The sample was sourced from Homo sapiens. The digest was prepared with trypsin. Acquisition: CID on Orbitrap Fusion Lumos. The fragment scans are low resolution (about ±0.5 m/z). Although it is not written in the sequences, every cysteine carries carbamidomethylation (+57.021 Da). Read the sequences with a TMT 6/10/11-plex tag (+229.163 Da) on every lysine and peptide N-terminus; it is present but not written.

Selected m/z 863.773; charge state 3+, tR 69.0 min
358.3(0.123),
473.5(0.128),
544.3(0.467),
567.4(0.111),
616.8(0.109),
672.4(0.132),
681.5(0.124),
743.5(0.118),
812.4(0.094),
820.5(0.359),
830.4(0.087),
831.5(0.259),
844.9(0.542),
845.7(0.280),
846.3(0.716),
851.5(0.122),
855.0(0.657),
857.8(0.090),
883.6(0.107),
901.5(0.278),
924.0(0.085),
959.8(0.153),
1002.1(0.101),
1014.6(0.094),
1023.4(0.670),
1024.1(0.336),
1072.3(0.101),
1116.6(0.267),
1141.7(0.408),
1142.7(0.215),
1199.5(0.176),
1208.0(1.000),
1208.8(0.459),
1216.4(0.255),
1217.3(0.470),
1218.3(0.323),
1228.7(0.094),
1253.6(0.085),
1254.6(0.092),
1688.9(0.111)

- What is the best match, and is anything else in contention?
  QADGAASAPTEEEEEVVKDR (99%)

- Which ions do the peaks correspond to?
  {"b19^2": 1208.0, "y17^2": 1023.4, "y12^2": 844.9, "b3": 544.3, "b18-H2O^2": 1141.7, "b8": 901.5, "y19^2": 1116.6, "y15^2": 959.8, "b5": 672.4, "y9^2": 681.5, "b1": 358.3, "b6": 743.5, "y12": 1688.9, "y8^2 or y14^3": 616.8, "b8-H2O": 883.6, "y18-H2O^2": 1072.3, "b11": 1228.7, "y17-H2O^2": 1014.6, "precursor-H2O^3": 857.8, "b7": 830.4, "y14^2": 924.0}

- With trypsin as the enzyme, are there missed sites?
  1; cleavage was missed after K18.

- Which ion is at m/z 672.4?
  m/z: 672.4 | Ion: b5 | Description: the first 5 residues (QADGA), charge 1+

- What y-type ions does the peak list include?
  y9, y12, y14, y15, y17 and y19.

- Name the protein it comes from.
  FERM, ARHGEF and pleckstrin domain-containing protein 1 (FARP1, Q9Y4F1), residues 439 to 458.